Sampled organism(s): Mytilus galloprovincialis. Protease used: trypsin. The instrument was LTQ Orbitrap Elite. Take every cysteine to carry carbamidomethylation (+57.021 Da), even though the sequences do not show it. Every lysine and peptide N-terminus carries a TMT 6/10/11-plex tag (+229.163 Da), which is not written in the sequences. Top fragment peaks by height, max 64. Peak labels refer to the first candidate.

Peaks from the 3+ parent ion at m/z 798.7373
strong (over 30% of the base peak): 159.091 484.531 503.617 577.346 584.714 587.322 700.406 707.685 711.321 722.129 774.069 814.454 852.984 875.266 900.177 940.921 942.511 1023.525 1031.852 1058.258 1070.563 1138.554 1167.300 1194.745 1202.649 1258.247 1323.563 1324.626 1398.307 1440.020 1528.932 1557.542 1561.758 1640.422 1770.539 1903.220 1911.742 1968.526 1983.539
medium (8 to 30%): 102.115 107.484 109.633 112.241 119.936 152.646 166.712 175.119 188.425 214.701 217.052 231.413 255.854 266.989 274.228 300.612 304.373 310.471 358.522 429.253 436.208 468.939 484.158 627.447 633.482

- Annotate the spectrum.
    587.322 b3+
  1324.626 y11+
  1138.554 y10+
  700.406 b4+
  814.454 b5+
  577.346 y5+
  1023.525 y9+
  1070.563 b7+
  942.511 b6+
  159.091 Imm-W
  175.119 y1+

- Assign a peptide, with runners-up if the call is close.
  IDEINQQWDSLMDLAAFR (high, 99%)

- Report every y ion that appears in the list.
  y1, y5, y9, y10 and y11.

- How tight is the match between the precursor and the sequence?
  That is an error of +0.5 ppm, since the calculated m/z is 798.7369.

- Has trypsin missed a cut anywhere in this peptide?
  Missed cleavages: none.

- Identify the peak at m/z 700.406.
  The identity of the m/z 700.406 peak is b4+: the first 4 residues (IDEI), charge 1+.